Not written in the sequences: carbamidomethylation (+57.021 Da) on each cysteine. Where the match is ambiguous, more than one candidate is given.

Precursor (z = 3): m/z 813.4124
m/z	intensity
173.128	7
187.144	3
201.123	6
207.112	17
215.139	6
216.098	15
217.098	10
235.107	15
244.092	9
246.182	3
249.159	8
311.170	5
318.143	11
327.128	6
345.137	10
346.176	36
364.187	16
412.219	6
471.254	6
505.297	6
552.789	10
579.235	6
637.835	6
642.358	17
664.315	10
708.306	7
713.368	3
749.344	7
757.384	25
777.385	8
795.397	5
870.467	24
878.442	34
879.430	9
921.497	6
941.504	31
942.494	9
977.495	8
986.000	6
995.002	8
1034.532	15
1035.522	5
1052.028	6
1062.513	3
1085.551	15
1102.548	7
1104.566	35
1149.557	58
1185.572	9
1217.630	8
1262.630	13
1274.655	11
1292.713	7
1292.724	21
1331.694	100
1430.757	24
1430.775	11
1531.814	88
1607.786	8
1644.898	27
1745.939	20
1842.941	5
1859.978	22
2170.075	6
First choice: FSTNENTITVGGLYAIDHSTAVK, almost certain, 99%
Monoisotopic mass: 2437.2125 Da | Matched intensity: 64% | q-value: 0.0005 | Neutral mass: 2437.215 Da
Annotation: [(246.182, "y2"), (505.297, "y5"), (642.358, "y6"), (757.384, "y7"), (870.467, "y8"), (941.504, "y9"), (471.254, "y9²⁺"), (1104.566, "y10"), (552.789, "y10²⁺"), (1217.630, "y11"), (1274.655, "y12"), (637.835, "y12²⁺"), (1331.694, "y13"), (1430.757, "y14"), (1531.814, "y15"), (1644.898, "y16"), (1745.939, "y17"), (1859.978, "y18"), (995.002, "y19²⁺"), (1052.028, "y20²⁺"), (1102.548, "y21²⁺"), (235.107, "b2"), (579.235, "b5"), (201.123, "y4-NH3²⁺"), (1842.941, "y18-NH3"), (921.497, "y18-H2O²⁺"), (986.000, "y19-H2O²⁺"), (217.098, "b2-H2O"), (318.143, "b3-H2O"), (207.112, "a2"), (187.144, "int TI-CO"), (215.139, "int TI"), (216.098, "int TN"), (244.092, "int NE"), (327.128, "int TNE-H2O"), (345.137, "int TNE")]

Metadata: The sample was sourced from Arabidopsis thaliana. Sample conditions: strain: Col-0; material: root; treatment: biotin 150 µM, 1 h; extract: streptavidin pull-down of biotinylated proteins. Proteins were digested with trypsin. Instrument used: Q Exactive HF. Note that fragments of known charge are reported as if singly charged.